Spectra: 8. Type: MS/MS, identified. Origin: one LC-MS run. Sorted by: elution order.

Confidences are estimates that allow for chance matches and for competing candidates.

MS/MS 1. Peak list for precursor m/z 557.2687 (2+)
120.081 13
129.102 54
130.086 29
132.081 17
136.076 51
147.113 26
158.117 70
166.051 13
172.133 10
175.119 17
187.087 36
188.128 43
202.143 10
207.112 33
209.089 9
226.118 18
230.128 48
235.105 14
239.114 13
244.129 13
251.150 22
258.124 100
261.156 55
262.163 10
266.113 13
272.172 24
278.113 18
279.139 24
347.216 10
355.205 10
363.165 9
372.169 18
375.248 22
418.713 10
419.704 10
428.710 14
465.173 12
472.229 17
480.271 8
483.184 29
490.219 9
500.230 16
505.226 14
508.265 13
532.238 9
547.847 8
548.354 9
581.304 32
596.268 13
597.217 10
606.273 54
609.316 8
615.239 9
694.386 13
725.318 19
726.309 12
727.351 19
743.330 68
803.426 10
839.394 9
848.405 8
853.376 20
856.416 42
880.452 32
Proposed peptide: AWIHTEDNK
Confidence: 99%
Chemical formula: C49H72N14O16; Mass error: -2.0 ppm; Share of listed intensity explained: 50%
Fragment matches:
| m/z | ion |
|---|---|
| 129.102 | y1-H2O |
| 130.086 | y1-NH3 |
| 147.113 | y1 |
| 230.128 | a2 |
| 239.114 | internal HT |
| 244.129 | y2-NH3 |
| 251.150 | internal IH |
| 258.124 | b2 |
| 261.156 | y2 |
| 363.165 | y6-H2O 2+ |
| 372.169 | y6 2+ |
| 419.704 | y7-H2O 2+ |
| 428.710 | y7 2+ |
| 480.271 | a4 |
| 483.184 | internal HTED |
| 505.226 | y4 |
| 508.265 | b4 |
| 606.273 | y5 |
| 609.316 | b5 |
| 725.318 | y6-H2O |
| 726.309 | y6-NH3 |
| 743.330 | y6 |
| 839.394 | y7-NH3 |
| 853.376 | b7 |
| 856.416 | y7 |

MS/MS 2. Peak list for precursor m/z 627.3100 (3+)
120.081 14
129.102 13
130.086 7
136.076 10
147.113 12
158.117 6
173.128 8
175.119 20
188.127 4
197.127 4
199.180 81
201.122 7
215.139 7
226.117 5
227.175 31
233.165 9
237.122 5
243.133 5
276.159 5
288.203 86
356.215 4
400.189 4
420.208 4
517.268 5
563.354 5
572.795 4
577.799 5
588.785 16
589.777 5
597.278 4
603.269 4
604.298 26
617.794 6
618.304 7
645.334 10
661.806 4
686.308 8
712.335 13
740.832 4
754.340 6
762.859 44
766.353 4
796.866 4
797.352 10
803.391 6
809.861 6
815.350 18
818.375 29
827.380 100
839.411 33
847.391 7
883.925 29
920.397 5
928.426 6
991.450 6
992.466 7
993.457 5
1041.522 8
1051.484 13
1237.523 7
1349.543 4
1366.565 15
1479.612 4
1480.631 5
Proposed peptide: LLETTDRPDGHQNN(+0.98)LR
Confidence: 98%
Chemical formula: C77H126N26O29; Mass error: -5.4 ppm; Share of listed intensity explained: 66%
Fragment matches:
| m/z | ion |
|---|---|
| 175.119 | y1 |
| 199.180 | a2 |
| 215.139 | internal LE-CO |
| 227.175 | b2 |
| 243.133 | internal LE |
| 288.203 | y2 |
| 356.215 | b3 |
| 420.208 | y7 2+ |
| 517.268 | y4 |
| 604.298 | y10 2+ |
| 618.304 | b11 2+ |
| 645.334 | y5 |
| 661.806 | y11 2+ |
| 712.335 | y12 2+ |
| 754.340 | y13-NH3 2+ |
| 762.859 | y13 2+ |
| 796.866 | b14 2+ |
| 818.375 | y14-H2O 2+ |
| 827.380 | y14 2+ |
| 839.411 | y7 |
| 883.925 | y15 2+ |
| 1041.522 | b9 |
| 1051.484 | y9 |

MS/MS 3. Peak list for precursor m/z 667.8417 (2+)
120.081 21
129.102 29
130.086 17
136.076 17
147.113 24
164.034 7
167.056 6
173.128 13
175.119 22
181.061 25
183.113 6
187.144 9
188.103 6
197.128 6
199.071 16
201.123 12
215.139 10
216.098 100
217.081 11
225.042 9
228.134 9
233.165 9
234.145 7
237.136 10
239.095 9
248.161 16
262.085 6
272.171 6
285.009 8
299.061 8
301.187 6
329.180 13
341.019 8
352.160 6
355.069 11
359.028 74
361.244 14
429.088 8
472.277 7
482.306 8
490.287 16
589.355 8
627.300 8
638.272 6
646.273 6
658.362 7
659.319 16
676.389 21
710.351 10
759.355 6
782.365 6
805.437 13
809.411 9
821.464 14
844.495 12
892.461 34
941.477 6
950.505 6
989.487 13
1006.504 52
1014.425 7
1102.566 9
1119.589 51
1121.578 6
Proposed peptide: SQLNSQ(+0.98)SVEITK
Confidence: 99%
Chemical formula: C55H95N15O23; Mass error: -2.8 ppm; Share of listed intensity explained: 52%
Fragment matches:
| m/z | ion |
|---|---|
| 129.102 | y1-H2O |
| 130.086 | y1-NH3 |
| 147.113 | y1 |
| 187.144 | internal IT-CO |
| 188.103 | a2 |
| 197.128 | internal IT-H2O |
| 199.071 | b2-NH3 |
| 215.139 | internal IT |
| 216.098 | b2 |
| 217.081 | internal SQ(+0.98) |
| 228.134 | internal LN |
| 248.161 | y2 |
| 301.187 | a3 |
| 329.180 | b3 |
| 361.244 | y3 |
| 472.277 | y4-H2O |
| 490.287 | y4 |
| 589.355 | y5 |
| 676.389 | y6 |
| 805.437 | y7 |
| 892.461 | y8 |
| 1006.504 | y9 |
| 1102.566 | y10-NH3 |
| 1119.589 | y10 |

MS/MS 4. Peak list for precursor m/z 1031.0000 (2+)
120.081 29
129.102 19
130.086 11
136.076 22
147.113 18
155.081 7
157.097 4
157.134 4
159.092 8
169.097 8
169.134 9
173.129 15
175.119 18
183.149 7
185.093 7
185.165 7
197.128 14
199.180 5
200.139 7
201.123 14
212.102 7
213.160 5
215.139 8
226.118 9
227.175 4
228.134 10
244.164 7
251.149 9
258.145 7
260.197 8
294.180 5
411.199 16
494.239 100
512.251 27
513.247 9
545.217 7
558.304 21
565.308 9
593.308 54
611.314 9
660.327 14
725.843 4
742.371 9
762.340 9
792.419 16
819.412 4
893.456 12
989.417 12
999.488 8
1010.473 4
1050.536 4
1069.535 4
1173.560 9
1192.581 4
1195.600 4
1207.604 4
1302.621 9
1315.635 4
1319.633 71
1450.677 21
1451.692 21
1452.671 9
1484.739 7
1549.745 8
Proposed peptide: (-17.03)-QWLTVMPAEETPHPWQK
Confidence: 90%
Chemical formula: C96H137N23O26S; Mass error: +1.4 ppm; Share of listed intensity explained: 64%
Fragment matches:
| m/z | ion |
|---|---|
| 129.102 | y1-H2O |
| 130.086 | y1-NH3 |
| 147.113 | y1 |
| 159.092 | immonium W |
| 169.097 | internal PA |
| 173.129 | internal TV-CO |
| 197.128 | internal LT-H2O |
| 201.123 | internal TV |
| 215.139 | internal LT |
| 258.145 | y2-NH3 |
| 411.199 | b3 |
| 494.239 | b4-H2O |
| 512.251 | b4 |
| 558.304 | y4 |
| 593.308 | b5-H2O |
| 611.314 | b5 |
| 660.327 | y11 2+ |
| 725.843 | y12 2+ |
| 742.371 | b6 |
| 792.419 | y6 |
| 893.456 | y7 |
| 1302.621 | y11-NH3 |
| 1319.633 | y11 |
| 1450.677 | y12 |
| 1451.692 | y12 isotope |
| 1549.745 | y13 |

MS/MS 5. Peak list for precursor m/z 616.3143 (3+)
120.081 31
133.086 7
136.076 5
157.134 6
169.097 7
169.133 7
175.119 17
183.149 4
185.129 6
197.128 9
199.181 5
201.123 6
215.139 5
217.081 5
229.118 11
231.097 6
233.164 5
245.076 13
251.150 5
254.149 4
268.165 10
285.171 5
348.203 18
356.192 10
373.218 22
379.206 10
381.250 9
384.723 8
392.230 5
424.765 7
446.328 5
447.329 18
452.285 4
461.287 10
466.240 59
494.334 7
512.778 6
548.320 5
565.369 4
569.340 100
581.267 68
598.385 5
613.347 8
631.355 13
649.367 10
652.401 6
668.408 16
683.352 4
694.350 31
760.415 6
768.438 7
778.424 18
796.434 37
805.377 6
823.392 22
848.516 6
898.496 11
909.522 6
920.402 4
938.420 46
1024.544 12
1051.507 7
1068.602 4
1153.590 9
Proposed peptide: PLHISTFIN(+0.98)ELDSGFR
Confidence: 99%
Chemical formula: C84H127N21O26; Mass error: -2.7 ppm; Share of listed intensity explained: 59%
Fragment matches:
| m/z | ion |
|---|---|
| 120.081 | immonium F |
| 175.119 | y1 |
| 183.149 | a2 |
| 201.123 | internal IS |
| 217.081 | internal N(+0.98)E-CO |
| 229.118 | internal IN(+0.98) |
| 245.076 | internal N(+0.98)E |
| 251.150 | internal LH |
| 348.203 | b3 |
| 379.206 | y3 |
| 461.287 | b4 |
| 466.240 | y4 |
| 512.778 | b9 2+ |
| 548.320 | b5 |
| 581.267 | y5 |
| 631.355 | b6-H2O |
| 649.367 | b6 |
| 694.350 | y6 |
| 768.438 | a7 |
| 778.424 | b7-H2O |
| 796.434 | b7 |
| 805.377 | y7-H2O |
| 823.392 | y7 |
| 909.522 | b8 |
| 920.402 | y8-H2O |
| 938.420 | y8 |
| 1024.544 | b9 |
| 1051.507 | y9 |
| 1153.590 | b10 |

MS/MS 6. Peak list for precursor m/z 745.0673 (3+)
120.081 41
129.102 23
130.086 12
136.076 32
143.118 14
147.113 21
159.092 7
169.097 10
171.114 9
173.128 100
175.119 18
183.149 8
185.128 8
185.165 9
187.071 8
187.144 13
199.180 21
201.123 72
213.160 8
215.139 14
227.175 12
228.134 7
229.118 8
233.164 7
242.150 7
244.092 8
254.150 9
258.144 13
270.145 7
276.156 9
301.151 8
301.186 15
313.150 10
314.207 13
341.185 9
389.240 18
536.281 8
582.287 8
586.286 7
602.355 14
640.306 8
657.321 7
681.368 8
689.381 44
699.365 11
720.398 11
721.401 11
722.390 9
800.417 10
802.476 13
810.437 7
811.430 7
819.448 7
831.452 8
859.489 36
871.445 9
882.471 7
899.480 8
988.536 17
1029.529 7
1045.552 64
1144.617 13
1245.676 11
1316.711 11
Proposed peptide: SILSSASATVATVGQ(+0.98)GISNVIEK
Confidence: 99%
Chemical formula: C95H165N25O36; Mass error: -2.2 ppm; Share of listed intensity explained: 64%
Fragment matches:
| m/z | ion |
|---|---|
| 129.102 | y1-H2O |
| 130.086 | y1-NH3 |
| 143.118 | internal VA-CO |
| 147.113 | y1 |
| 171.114 | internal VA |
| 173.128 | a2 |
| 185.165 | internal VI-CO |
| 187.071 | internal GQ(+0.98) |
| 199.180 | internal IL-CO |
| 201.123 | b2 |
| 213.160 | internal VI |
| 227.175 | internal IL |
| 244.092 | internal GQ(+0.98)G |
| 258.144 | y2-H2O |
| 276.156 | y2 |
| 301.151 | internal SNV |
| 314.207 | b3 |
| 389.240 | y3 |
| 602.355 | y5 |
| 689.381 | y6 |
| 699.365 | b8-H2O |
| 800.417 | b9-H2O |
| 802.476 | y7 |
| 859.489 | y8 |
| 899.480 | b10-H2O |
| 988.536 | b11 |
| 1045.552 | y10 |
| 1144.617 | y11 |
| 1245.676 | b14 |
| 1316.711 | y13 |

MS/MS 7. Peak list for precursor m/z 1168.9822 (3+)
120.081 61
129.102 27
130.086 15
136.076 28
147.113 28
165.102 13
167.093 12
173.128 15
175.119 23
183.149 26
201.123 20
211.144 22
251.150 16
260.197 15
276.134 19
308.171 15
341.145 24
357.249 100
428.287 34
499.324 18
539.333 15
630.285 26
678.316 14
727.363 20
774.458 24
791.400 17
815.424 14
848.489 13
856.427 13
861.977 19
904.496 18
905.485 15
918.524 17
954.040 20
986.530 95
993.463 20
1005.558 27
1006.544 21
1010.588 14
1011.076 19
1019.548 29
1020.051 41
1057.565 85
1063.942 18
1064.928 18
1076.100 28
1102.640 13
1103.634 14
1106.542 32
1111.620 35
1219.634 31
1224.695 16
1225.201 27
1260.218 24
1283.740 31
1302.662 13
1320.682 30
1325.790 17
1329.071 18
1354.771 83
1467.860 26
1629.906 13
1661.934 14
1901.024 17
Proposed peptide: SLDPSNLEHLITPLVTIGHIALLAPDQFAAPLK
Confidence: 99%
Chemical formula: C162H262N40O46; Mass error: -4.1 ppm; Share of listed intensity explained: 76%
Fragment matches:
| m/z | ion |
|---|---|
| 120.081 | immonium F |
| 129.102 | y1-H2O |
| 130.086 | y1-NH3 |
| 147.113 | y1 |
| 173.128 | a2 |
| 183.149 | internal PL-CO |
| 201.123 | b2 |
| 211.144 | internal PL |
| 251.150 | internal HL |
| 260.197 | y2 |
| 276.134 | internal QF |
| 308.171 | internal IGH |
| 341.145 | internal PDQ |
| 357.249 | y3 |
| 428.287 | y4 |
| 499.324 | y5 |
| 630.285 | internal PDQFAA |
| 678.316 | internal PSNLEH |
| 727.363 | b7 |
| 774.458 | y7 |
| 986.530 | y9 |
| 993.463 | b9 |
| 1019.548 | b19 2+ |
| 1020.051 | b19 2+ isotope |
| 1057.565 | y10 |
| 1063.942 | y30 3+ |
| 1076.100 | b20 2+ |
| 1106.542 | b10 |
| 1111.620 | b21 2+ |
| 1219.634 | b11 |
| 1224.695 | b23 2+ |
| 1225.201 | b23 2+ isotope |
| 1260.218 | b24 2+ |
| 1283.740 | y12 |
| 1302.662 | b12-H2O |
| 1320.682 | b12 |
| 1354.771 | y13 |
| 1467.860 | y14 |
| 1629.906 | b15 |
| 1661.934 | y16 |
| 1901.024 | b18 |

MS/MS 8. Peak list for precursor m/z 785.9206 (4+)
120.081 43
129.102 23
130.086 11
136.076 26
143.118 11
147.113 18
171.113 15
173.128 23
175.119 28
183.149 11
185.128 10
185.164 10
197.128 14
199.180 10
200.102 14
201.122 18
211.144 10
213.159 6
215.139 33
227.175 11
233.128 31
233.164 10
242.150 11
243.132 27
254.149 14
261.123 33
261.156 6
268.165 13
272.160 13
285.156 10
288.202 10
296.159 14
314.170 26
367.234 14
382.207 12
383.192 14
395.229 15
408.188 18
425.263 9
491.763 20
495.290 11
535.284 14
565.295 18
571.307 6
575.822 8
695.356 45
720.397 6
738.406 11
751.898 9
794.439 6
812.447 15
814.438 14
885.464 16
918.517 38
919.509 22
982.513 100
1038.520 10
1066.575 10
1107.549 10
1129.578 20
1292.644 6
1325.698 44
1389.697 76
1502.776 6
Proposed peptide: ELAVSALGAIATAAQASLLPYFPAIM(+15.99)EHLR
Confidence: 90%
Chemical formula: C143H230N36O41S; Mass error: -6.6 ppm; Share of listed intensity explained: 78%
Fragment matches:
| m/z | ion |
|---|---|
| 120.081 | immonium F |
| 136.076 | immonium Y |
| 143.118 | internal AV-CO |
| 171.113 | internal AV |
| 173.128 | internal SL-CO |
| 175.119 | y1 |
| 183.149 | internal LP-CO |
| 185.128 | internal LA |
| 199.180 | internal LL-CO |
| 200.102 | internal AQ |
| 201.122 | internal SL |
| 211.144 | internal LP |
| 215.139 | a2 |
| 227.175 | internal LL |
| 233.128 | internal PY-CO |
| 242.150 | internal ALG |
| 243.132 | b2 |
| 254.149 | internal SAL-H2O |
| 261.123 | internal PY |
| 272.160 | internal SAL |
| 288.202 | y2 |
| 296.159 | b3-H2O |
| 314.170 | b3 |
| 395.229 | b4-H2O |
| 408.188 | internal PYF |
| 425.263 | y3 |
| 491.763 | y8 2+ |
| 565.295 | y9 2+ |
| 571.307 | b6 |
| 695.356 | y11 2+ |
| 751.898 | y12 2+ |
| 794.439 | b9-H2O |
| 812.447 | b9 |
| 814.438 | y6 |
| 885.464 | y7 |
| 918.517 | y8-CH4SO |
| 982.513 | y8 |
| 1129.578 | y9 |
| 1292.644 | y10 |
| 1325.698 | y11-CH4SO |
| 1389.697 | y11 |
| 1502.776 | y12 |

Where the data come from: Organism: Homo sapiens. Conditions of this sample: run type: fraction series; strain: HEK293; material: cells; dose: 250 µg peptide; fraction: 04. Protein digestion was performed with trypsin. Spectra were acquired by HCD fragmentation.